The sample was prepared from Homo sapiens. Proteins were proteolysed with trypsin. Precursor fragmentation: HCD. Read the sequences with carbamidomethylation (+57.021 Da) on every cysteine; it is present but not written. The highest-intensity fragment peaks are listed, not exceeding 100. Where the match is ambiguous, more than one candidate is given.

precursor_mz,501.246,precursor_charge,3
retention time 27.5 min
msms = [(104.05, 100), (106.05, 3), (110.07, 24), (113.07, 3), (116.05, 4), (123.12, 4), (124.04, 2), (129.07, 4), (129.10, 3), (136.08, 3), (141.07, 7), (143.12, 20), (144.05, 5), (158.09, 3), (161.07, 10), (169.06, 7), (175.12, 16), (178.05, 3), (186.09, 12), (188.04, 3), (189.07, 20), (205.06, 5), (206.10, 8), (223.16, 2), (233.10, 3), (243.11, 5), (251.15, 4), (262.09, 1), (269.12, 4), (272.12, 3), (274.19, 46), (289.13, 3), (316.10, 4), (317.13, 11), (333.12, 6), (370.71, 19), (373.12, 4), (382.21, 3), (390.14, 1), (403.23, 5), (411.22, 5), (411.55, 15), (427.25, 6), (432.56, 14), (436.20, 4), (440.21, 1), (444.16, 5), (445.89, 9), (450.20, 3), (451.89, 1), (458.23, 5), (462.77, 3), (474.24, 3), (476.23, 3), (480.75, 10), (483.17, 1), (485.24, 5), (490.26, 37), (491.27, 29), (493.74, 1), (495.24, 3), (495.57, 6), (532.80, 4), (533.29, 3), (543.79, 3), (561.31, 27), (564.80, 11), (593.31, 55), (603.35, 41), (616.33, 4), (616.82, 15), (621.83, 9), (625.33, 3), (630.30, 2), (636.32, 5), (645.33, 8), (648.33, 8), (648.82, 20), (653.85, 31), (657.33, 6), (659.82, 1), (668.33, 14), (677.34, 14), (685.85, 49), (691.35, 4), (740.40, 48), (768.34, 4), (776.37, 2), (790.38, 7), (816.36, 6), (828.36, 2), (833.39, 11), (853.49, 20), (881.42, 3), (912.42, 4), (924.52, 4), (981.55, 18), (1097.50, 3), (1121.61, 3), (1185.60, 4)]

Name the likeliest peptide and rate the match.
MGQGM[Oxidation]GAIHLSEVR (99%)

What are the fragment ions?
immonium M 104.05
immonium H 110.07
internal-GA 129.07
y1-NH3 158.09
a2 161.07
y1 175.12
internal-GQ 186.09
b2 189.07
internal-GM[Oxidation] 205.06
internal-IH-CO 223.16
internal-GQG 243.11
internal-IH 251.15
internal-GM[Oxidation]G 262.09
y2 274.19
a3 289.13
b3 317.13
internal-QGM[Oxidation] 333.12
y6++ 370.71
internal-GQGM[Oxidation] 390.14
y3 403.23
y7++ 427.25
b9++ 450.20
y8++ 462.77
y4 490.26
y9++ 491.27
precursor-H2O+++ 495.24
precursor-NH3+++ 495.57
y10-CH4SO++ 532.80
y11-CH4SO++ 561.31
y10++ 564.80
y11++ 593.31
y5 603.35
y12-CH4SO++ 625.33
y12-H2O++ 648.33
y12-NH3++ 648.82
y13-CH4SO++ 653.85
y12++ 657.33
y13-NH3++ 677.34
y13++ 685.85
y6 740.40
y7 853.49
y8 924.52
y9 981.55
y11-CH4SO 1121.61
y11 1185.60